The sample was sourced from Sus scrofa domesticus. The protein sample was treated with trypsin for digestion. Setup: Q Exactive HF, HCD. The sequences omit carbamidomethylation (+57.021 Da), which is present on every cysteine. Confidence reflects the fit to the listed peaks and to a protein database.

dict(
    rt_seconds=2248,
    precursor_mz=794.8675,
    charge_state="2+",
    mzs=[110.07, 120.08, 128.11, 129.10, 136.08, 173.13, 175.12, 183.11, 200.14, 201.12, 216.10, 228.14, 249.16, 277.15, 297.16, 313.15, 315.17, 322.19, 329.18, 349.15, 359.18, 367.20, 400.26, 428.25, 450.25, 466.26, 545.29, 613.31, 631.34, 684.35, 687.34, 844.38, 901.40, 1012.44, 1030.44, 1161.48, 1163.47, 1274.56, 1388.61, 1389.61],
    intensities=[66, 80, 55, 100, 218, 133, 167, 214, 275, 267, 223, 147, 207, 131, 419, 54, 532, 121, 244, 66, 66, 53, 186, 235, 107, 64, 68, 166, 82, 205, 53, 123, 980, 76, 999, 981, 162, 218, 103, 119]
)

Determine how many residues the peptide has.
The peptide has 13 residues.

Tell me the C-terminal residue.
R, arginine.

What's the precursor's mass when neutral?
1587.720 Da, calculated as (m/z − 1.00728) × 2.

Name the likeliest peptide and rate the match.
VTNLMEGCAYQFR
How sure: 0.99

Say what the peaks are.
120.08 immonium F, 136.08 immonium Y, 173.13 a2, 175.12 y1, 183.11 b2-18, 200.14 int NL-28, 201.12 b2, 216.10 int TN, 228.14 int NL, 297.16 b3-18, 315.17 b3, 322.19 y2, 329.18 int TNL, 359.18 int NLM, 400.26 a4, 428.25 b4, 450.25 y3, 613.31 y4, 684.35 y5, 844.38 y6, 901.40 y7, 1012.44 y8-18, 1030.44 y8, 1161.48 y9, 1274.56 y10, 1388.61 y11, 1389.61 y11 13C

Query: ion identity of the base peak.
You are looking at y8 at m/z 1030.44, which corresponds to the last 8 residues (EGCAYQFR), charge 1+.

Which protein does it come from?
Titin (A0A480SN35), residues 24077 to 24089 (shared; other genes: 18).

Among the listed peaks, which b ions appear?
b2, b3 and b4.

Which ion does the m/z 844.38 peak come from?
The signal at m/z 844.38 is annotated y6: the last 6 residues (CAYQFR), charge 1+.